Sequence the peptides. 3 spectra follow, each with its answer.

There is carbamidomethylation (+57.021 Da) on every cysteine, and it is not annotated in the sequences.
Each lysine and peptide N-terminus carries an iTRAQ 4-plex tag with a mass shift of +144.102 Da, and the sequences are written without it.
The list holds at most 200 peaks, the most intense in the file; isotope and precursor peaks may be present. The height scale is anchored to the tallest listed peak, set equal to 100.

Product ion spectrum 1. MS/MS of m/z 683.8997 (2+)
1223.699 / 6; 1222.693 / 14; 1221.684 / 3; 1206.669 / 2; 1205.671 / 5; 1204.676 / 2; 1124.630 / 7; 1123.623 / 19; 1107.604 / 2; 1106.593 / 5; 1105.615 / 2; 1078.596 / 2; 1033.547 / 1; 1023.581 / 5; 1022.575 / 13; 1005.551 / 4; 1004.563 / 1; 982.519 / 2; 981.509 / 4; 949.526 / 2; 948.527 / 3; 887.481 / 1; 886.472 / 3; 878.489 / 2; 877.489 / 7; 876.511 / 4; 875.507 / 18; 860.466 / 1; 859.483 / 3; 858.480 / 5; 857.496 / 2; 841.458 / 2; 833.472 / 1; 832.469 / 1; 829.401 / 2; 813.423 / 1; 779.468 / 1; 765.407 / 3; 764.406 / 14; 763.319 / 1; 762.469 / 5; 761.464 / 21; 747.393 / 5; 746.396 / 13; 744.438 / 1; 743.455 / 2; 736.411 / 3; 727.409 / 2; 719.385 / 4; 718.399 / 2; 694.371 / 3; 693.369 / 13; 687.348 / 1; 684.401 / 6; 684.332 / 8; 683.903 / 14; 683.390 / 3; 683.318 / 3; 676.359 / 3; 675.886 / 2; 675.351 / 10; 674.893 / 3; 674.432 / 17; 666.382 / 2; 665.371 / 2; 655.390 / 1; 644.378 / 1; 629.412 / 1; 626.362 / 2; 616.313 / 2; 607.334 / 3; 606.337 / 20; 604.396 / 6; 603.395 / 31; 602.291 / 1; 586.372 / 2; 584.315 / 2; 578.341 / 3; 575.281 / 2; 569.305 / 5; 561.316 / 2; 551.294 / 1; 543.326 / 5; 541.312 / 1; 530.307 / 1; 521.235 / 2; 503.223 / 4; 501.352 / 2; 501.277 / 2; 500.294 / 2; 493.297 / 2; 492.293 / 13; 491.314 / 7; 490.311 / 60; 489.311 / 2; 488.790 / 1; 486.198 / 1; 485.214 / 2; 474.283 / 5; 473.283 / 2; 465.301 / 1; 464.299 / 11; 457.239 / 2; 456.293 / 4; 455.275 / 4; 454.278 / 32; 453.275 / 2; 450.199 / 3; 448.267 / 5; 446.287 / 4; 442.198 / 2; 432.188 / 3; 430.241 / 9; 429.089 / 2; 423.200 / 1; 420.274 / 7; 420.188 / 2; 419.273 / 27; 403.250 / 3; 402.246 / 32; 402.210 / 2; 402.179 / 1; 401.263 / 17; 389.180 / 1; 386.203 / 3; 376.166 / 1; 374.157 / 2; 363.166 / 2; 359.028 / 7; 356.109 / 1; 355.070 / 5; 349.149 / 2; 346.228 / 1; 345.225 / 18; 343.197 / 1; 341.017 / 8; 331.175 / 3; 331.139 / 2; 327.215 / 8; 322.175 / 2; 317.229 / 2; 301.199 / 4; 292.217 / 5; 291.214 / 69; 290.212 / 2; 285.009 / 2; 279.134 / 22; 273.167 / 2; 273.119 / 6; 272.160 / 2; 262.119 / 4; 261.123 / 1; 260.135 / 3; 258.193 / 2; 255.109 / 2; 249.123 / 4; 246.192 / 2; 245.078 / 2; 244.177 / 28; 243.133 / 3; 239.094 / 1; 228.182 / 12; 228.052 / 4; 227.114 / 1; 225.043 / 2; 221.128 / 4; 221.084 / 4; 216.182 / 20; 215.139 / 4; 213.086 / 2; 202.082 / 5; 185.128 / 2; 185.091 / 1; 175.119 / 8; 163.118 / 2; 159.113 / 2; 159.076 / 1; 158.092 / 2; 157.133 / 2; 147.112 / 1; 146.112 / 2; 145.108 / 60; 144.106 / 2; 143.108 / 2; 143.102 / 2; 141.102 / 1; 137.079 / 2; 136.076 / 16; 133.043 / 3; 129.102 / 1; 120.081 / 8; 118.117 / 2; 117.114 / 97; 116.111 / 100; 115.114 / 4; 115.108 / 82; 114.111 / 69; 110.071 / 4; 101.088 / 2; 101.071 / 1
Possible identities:
- VTFNSALAQK: 99%
Assignments:
101.071	imm(Q)
114.111	tag reporter
115.108	tag reporter
115.114	tag reporter
116.111	tag reporter
117.114	tag reporter
118.117	tag reporter isotope
120.081	imm(F)
145.108	cleaved tag
146.112	cleaved tag isotope
157.133	AL-CO internal
159.076	SA internal
185.128	AL internal
202.082	NS internal
216.182	a1
221.128	TF-CO internal
244.177	b1
249.123	TF internal
255.109	NSA-H2O internal
262.119	FN internal
272.160	SAL internal
273.119	NSA internal
291.214	y1
292.217	y1 isotope
317.229	a2
327.215	b2-H2O
331.139	FNS-H2O internal
343.197	SALA internal
345.225	b2
346.228	b2 isotope
349.149	FNS internal
363.166	TFN internal
386.203	NSAL internal
401.263	y2-H2O
402.246	y2-NH3
403.250	y2-NH3 isotope
419.273	y2
420.188	FNSA internal
420.274	y2 isotope
450.199	TFNS internal
464.299	a3
465.301	a3 isotope
473.283	y3-NH3
474.283	b3-H2O
490.311	y3
491.314	y3 isotope
492.293	b3
493.297	b3 isotope
578.341	a4
586.372	y4-NH3
603.395	y4
604.396	y4 isotope
606.337	b4
665.371	a5
674.432	y5
674.893	precursor-H2O++
683.903	precursor++
684.401	precursor++ isotope
693.369	b5
694.371	b5 isotope
736.411	a6
743.455	y6-H2O
744.438	y6-NH3
746.396	b6-H2O
747.393	b6-H2O isotope
761.464	y6
762.469	y6 isotope
764.406	b6
765.407	b6 isotope
857.496	y7-H2O
858.480	y7-NH3
859.483	y7-NH3 isotope
860.466	b7-NH3
875.507	y7
876.511	y7 isotope
877.489	b7
878.489	b7 isotope
948.527	b8
949.526	b8 isotope
1004.563	y8-H2O
1005.551	y8-NH3
1022.575	y8
1023.581	y8 isotope
1105.615	y9-H2O
1106.593	y9-NH3
1107.604	y9-NH3 isotope
1123.623	y9
1124.630	y9 isotope

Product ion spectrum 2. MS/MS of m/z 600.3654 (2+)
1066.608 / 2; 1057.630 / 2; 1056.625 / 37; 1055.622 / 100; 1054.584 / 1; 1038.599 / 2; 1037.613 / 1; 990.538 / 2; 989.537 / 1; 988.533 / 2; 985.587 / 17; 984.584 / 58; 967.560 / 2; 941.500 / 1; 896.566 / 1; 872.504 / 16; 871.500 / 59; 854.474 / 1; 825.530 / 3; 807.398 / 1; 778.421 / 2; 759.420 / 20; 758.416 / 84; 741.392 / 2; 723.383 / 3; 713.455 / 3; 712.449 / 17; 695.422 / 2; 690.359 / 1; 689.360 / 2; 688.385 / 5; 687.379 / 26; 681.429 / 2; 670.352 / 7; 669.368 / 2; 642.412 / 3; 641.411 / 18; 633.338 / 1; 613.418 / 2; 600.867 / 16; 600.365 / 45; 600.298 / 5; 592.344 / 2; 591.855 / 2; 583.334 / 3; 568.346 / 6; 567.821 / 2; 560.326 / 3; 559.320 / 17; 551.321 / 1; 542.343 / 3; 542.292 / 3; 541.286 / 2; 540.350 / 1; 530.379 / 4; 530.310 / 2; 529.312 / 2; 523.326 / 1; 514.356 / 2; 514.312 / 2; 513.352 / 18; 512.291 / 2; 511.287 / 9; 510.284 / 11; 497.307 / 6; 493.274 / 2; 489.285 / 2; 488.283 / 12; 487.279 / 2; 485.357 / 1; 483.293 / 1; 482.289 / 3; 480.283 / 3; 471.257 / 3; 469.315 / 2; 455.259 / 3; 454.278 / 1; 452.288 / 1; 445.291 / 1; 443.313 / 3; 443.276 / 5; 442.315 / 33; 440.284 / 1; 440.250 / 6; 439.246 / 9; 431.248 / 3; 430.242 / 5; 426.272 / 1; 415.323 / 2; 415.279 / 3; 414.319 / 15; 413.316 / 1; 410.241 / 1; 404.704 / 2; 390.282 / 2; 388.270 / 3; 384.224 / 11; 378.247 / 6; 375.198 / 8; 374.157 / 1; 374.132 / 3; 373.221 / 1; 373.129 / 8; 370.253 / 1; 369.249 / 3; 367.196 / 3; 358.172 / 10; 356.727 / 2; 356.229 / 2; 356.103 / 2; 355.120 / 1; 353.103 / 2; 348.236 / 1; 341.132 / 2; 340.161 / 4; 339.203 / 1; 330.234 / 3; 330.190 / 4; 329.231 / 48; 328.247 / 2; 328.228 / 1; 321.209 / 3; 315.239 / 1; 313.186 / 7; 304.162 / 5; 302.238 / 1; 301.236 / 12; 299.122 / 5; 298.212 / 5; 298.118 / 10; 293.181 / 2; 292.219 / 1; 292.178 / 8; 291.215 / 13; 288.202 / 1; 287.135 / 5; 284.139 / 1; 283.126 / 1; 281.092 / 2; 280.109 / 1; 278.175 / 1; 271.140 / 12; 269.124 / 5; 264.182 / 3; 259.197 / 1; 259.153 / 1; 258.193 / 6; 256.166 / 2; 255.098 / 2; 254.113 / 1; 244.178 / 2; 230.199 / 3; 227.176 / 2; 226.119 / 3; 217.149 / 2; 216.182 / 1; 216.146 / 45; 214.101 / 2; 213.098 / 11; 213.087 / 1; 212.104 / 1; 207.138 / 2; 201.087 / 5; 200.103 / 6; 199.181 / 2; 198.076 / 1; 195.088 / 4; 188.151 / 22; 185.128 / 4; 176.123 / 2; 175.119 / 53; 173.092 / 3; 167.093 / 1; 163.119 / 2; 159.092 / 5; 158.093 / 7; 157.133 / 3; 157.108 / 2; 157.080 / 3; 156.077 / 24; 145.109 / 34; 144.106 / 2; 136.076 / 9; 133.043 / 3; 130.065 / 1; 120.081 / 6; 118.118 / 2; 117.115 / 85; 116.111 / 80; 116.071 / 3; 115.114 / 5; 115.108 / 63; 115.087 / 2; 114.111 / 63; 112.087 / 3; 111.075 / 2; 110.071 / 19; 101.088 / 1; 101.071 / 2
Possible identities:
- ALLAQAIAER: 99%
Assignments:
101.071	imm(Q)
112.087	imm(R-NH3)
114.111	tag reporter
115.108	tag reporter
115.114	tag reporter
116.111	tag reporter
117.115	tag reporter
118.118	tag reporter isotope
145.109	cleaved tag
157.108	y1-H2O
157.133	LA-CO internal
158.093	y1-NH3
173.092	AE-CO internal
175.119	y1
176.123	y1 isotope
185.128	LA internal
188.151	a1
199.181	LL-CO internal
200.103	AQ internal
201.087	AE internal
216.146	b1
217.149	b1 isotope
227.176	LL internal
256.166	AIA internal
271.140	AQA internal
287.135	y2-NH3
298.212	LLA internal
301.236	a2
302.238	a2 isotope
304.162	y2
313.186	LAQ internal
329.231	b2
330.234	b2 isotope
358.172	y3-NH3
375.198	y3
384.224	LAQA internal
414.319	a3
415.323	a3 isotope
426.272	LLAQ internal
442.315	b3
471.257	y4-NH3
485.357	a4
488.283	y4
489.285	y4 isotope
513.352	b4
514.356	b4 isotope
542.292	y5-NH3
559.320	y5
560.326	y5 isotope
591.855	precursor-NH3++
600.365	precursor++
600.867	precursor++ isotope
613.418	a5
641.411	b5
642.412	b5 isotope
669.368	y6-H2O
670.352	y6-NH3
687.379	y6
688.385	y6 isotope
695.422	b6-NH3
712.449	b6
713.455	b6 isotope
741.392	y7-NH3
758.416	y7
759.420	y7 isotope
825.530	b7
854.474	y8-NH3
871.500	y8
872.504	y8 isotope
896.566	b8
967.560	y9-NH3
984.584	y9
985.587	y9 isotope

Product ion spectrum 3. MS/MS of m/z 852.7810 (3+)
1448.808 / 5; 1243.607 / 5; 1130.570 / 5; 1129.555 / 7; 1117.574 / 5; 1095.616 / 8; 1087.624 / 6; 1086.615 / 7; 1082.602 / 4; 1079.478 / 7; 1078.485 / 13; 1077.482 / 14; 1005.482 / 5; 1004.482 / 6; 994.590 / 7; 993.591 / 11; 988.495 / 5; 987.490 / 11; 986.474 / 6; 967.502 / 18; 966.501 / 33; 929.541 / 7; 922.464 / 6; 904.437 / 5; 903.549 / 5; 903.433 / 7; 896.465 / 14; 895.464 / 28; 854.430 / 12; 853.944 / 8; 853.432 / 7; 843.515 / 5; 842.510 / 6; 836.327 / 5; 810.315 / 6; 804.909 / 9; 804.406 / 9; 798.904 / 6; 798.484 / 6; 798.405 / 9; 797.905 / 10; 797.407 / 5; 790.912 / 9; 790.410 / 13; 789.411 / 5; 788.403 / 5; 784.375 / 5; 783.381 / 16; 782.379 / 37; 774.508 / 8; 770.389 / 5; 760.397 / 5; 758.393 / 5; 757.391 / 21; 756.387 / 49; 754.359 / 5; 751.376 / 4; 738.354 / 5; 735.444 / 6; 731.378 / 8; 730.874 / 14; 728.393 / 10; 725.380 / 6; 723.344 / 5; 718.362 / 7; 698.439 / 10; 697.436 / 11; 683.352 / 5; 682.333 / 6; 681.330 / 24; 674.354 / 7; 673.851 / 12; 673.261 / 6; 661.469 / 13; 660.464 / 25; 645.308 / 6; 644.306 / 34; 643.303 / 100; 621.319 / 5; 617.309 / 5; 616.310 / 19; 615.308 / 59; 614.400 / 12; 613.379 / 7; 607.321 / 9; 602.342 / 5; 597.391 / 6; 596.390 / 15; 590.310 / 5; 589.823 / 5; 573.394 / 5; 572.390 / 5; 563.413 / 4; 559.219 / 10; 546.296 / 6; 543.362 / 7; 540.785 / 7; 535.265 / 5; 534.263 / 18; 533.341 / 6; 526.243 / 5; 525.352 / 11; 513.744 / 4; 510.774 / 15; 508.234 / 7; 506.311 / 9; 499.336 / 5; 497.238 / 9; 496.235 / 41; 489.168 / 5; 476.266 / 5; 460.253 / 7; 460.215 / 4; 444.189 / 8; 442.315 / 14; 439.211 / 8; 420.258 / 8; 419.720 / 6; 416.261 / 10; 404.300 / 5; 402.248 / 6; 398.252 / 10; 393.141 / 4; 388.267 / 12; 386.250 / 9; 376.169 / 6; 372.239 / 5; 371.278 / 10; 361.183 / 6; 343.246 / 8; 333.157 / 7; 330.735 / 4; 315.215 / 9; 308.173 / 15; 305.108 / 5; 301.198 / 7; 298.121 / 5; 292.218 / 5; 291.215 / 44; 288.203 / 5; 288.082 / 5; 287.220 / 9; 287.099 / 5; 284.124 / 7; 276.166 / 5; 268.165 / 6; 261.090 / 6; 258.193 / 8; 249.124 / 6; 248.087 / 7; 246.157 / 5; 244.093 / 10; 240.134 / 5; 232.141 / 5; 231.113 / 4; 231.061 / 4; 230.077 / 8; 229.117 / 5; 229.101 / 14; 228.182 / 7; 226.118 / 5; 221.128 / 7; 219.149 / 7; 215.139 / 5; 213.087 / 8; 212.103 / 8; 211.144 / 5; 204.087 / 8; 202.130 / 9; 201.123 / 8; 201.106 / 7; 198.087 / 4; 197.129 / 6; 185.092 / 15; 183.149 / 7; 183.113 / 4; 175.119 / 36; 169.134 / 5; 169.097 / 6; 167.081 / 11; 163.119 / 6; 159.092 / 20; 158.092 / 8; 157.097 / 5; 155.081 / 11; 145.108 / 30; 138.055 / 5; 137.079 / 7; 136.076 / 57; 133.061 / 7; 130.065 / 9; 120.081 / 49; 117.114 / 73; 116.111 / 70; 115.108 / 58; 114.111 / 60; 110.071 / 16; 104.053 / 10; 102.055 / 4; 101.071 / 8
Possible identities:
- GITWGEDTLMEYLENPKK: 90%
Assignments:
102.055	imm(E)
104.053	imm(M)
114.111	tag reporter
115.108	tag reporter
116.111	tag reporter
117.114	tag reporter
136.076	imm(Y)
137.079	imm(Y) isotope
145.108	cleaved tag
159.092	imm(W)
202.130	b1
287.220	a2
291.215	y1
292.218	y1 isotope
315.215	b2
330.735	y3++
388.267	a3
398.252	b3-H2O
416.261	b3
563.413	y2
602.342	b4
660.464	y3
661.469	y3 isotope
770.389	b6-H2O
774.508	y4
788.403	b6
789.411	b6 isotope
903.433	b7
903.549	y5
904.437	b7 isotope
986.474	b8-H2O
1004.482	b8
1005.482	b8 isotope
1117.574	b9

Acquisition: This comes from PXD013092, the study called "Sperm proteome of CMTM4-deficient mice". Sample source (organism): Mus musculus. Experimental condition: material: sperm; itraq mix: Cmtm4 knockout and wild type. Cleaved with trypsin. The mass spectrometer used for acquisition was Q Exactive.